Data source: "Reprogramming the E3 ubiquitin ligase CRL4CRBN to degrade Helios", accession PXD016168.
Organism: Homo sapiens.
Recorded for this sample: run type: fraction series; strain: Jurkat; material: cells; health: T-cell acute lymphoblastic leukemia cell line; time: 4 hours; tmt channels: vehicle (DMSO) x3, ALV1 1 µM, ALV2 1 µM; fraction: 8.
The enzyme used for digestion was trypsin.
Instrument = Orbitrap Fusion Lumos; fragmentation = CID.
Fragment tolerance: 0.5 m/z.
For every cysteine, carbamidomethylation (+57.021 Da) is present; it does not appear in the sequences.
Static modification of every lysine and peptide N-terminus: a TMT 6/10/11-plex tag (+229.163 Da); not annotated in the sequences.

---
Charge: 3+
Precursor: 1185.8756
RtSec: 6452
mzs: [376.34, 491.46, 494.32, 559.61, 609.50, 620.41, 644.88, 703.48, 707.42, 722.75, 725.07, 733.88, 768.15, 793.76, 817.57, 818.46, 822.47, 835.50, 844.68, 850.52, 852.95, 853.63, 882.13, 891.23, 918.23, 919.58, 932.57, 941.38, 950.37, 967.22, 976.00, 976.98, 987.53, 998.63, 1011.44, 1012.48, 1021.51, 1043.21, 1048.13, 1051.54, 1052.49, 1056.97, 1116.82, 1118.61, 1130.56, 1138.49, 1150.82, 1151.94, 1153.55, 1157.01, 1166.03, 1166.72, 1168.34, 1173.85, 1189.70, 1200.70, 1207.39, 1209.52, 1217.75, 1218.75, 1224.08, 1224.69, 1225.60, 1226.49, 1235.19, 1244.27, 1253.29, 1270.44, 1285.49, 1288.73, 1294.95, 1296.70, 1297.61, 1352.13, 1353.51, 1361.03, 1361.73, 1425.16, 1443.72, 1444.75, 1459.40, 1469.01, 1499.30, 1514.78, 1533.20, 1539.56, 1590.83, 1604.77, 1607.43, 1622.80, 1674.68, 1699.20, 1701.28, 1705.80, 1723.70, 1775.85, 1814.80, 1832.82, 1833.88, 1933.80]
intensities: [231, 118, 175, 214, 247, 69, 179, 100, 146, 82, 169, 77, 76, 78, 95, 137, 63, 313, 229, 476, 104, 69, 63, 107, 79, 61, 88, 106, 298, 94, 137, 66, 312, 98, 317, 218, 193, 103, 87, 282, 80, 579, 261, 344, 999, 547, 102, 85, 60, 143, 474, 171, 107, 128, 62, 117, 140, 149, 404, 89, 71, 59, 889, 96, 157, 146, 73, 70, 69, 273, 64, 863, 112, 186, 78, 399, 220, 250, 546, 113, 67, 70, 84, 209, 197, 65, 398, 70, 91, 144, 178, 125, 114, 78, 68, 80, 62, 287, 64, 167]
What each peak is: y1 (376.34), y2 (491.46), b7++ (494.32), b9++ (609.50), y3 (620.41), b10++ (644.88), b5 (703.48), y4 (707.42), b11++ (725.07), y5-NH3 (818.46), a6 (822.47), y5 (835.50), b6 (850.52), b14-H2O++ (853.63), b15-H2O++ (882.13), b15++ (891.23), b16-H2O++ or y6-H2O (932.57), b16++ (941.38), y6 (950.37), b7 (987.53), y17++ (1011.44), b17++ (1021.51), b18-H2O++ (1048.13), y7 (1051.54), y7 iso1 (1052.49), b18++ (1056.97), b8 (1118.61), b19++ (1130.56), y8 (1138.49), b20++ (1166.03), a9 (1189.70), b21-H2O++ (1200.70), b21++ (1209.52), b9 (1217.75), b9 iso1 (1218.75), y9 (1225.60), y9 iso1 (1226.49), b22-H2O++ (1244.27), b22++ (1253.29), b10 (1288.73), y10 (1296.70), y10 iso1 (1297.61), b24-H2O++ (1352.13), y23++ (1353.51), b24++ (1361.03), b25++ (1425.16), y11 (1443.72), y11 iso1 (1444.75), b26++ (1469.01), y26++ (1499.30), y12 (1514.78), b27++ (1533.20), b28++ (1590.83), b13-H2O (1604.77), y28++ (1607.43), b13 (1622.80), y13 (1674.68), b14-H2O (1705.80), b14 (1723.70), y14 (1775.85), y15-H2O (1814.80), y15 (1832.82), y15 iso1 (1833.88), y16 (1933.80)
Hits:
  LSESGFHMVACSSTGTCAFASSTDQSEDK - 99%
Modifications: only the fixed ones
Error: +1.2 ppm
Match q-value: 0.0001
Protein: BTB/POZ domain-containing protein KCTD12 (KCTD12, Q96CX2)
Measured neutral mass: 3554.605 Da